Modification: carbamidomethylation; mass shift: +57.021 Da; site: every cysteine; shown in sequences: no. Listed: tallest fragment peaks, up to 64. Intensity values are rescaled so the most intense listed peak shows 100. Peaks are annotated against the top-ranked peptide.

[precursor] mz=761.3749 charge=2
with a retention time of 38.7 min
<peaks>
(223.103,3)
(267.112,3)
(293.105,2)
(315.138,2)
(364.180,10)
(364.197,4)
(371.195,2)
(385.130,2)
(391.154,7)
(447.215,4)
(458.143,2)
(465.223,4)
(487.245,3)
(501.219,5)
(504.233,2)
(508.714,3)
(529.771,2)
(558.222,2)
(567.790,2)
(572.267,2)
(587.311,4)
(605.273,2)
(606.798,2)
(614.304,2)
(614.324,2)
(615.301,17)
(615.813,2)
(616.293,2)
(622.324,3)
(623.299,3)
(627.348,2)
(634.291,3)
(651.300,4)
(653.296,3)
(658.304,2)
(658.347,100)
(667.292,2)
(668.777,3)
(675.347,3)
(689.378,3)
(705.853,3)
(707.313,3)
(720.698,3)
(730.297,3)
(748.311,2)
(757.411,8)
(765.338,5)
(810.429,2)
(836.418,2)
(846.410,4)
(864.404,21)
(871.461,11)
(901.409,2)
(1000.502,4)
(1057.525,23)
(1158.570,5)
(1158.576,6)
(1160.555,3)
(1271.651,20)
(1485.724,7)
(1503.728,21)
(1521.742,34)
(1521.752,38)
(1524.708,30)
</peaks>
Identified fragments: {"a2": 223.103, "b3": 364.180, "a6": 623.299, "b6": 651.300, "y6": 658.347, "b7-NH3": 748.311, "y7": 757.411, "b7": 765.338, "b8": 864.404, "y8": 871.461, "y9": 1000.502, "y10": 1057.525, "y11": 1158.576, "y12": 1271.651, "parent": 1521.752}
Rank 1: SYLTGENVPESIGR [99%]
Chemical formula: C65H104N18O24
Matched intensity: 52%
Bond coverage: 7 of 13
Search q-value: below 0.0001

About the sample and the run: Protease for the digest: trypsin.